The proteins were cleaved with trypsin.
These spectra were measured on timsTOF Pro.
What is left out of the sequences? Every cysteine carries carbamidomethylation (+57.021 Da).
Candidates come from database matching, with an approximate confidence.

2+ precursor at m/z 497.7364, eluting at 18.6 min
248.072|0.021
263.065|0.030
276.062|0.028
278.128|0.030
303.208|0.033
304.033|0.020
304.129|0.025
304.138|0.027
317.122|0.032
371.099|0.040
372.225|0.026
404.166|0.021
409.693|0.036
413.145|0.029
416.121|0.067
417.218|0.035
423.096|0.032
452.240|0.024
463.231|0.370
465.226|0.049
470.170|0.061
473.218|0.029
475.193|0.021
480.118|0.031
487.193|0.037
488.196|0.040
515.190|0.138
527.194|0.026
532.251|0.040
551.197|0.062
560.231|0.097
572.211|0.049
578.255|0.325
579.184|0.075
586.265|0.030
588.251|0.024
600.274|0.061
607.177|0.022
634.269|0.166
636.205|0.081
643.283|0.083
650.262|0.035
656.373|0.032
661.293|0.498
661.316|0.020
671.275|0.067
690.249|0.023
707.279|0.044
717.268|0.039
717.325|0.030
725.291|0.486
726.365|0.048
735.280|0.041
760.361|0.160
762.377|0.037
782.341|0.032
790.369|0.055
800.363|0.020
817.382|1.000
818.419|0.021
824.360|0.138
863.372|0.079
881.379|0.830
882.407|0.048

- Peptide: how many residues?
  Residue count: 9.

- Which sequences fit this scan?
  1. IGVM(+15.99)DCGVK [confident]

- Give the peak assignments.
  463.23 is y4+; 578.26 is y5+; 725.29 is y6+; 824.36 is y7+; 881.38 is y8+; 417.22 is b4+; 532.25 is b5+; 661.29 is y6-CH4SO+; 707.28 is y6-H2O+; 760.36 is y7-CH4SO+; 404.17 is y7-NH3++; 817.38 is y8-CH4SO+; 863.37 is y8-H2O+; 304.13 is GVM(+15.99) internal; 423.10 is M(+15.99)DC internal; 480.12 is M(+15.99)DCG internal